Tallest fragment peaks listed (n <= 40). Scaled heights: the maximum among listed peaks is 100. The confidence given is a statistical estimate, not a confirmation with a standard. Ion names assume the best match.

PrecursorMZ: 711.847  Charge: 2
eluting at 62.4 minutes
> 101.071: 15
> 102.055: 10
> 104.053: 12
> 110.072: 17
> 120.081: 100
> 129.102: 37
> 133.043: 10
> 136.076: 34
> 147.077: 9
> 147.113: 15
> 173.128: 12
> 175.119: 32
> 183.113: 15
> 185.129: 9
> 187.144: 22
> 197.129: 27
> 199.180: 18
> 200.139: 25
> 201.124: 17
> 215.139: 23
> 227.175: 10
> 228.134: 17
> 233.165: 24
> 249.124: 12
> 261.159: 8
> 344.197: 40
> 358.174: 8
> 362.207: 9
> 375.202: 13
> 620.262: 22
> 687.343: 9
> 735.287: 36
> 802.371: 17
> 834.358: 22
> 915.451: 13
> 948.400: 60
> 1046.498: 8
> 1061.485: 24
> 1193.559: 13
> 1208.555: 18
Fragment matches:
102.055 → imm E
120.081 → imm F
175.119 → y1
187.144 → a2
197.129 → b2-H2O
215.139 → b2
233.165 → internal-FI-CO
249.124 → internal-TF
261.159 → internal-FI
344.197 → b3-H2O
362.207 → b3
620.262 → y5
735.287 → y6
834.358 → y7
948.400 → y8
1061.485 → y9
1208.555 → y10
Peptide call: ITFINVDSNEDR
Est. probability: 0.99
Formula: C60H95N17O23
Calculated mass: 1421.6787 Da
Explained intensity: 58%
Bonds covered: 7 of 11
Neutral mass: 1421.679 Da
Probably co-isolated: QVFMIDTAENPR (2+), giving b2 228.134, b3 375.202, y6 687.343, y7 802.371, y8 915.451, y9 1046.498, y10 1193.559

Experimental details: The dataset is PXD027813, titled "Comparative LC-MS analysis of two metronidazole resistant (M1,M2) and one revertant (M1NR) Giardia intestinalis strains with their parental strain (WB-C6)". organism=Giardia lamblia ATCC 50803. Trophozoites grown to 80% confluence in TYI-S-33, PBS-washed pellets lysed in octyl glucopyranoside/6 M urea, reduced, alkylated, on-filter trypsin digest; label-free 150 min C18 reversed-phase gradient on Q Exactive Plus Orbitrap. Experimental condition: material: trophozoite cells; medium: TYI-S-33; strain: WB-C6; genotype: parental, metronidazole sensitive. Proteolysis: trypsin. The instrument in this experiment was Q Exactive Plus; ions were fragmented by HCD.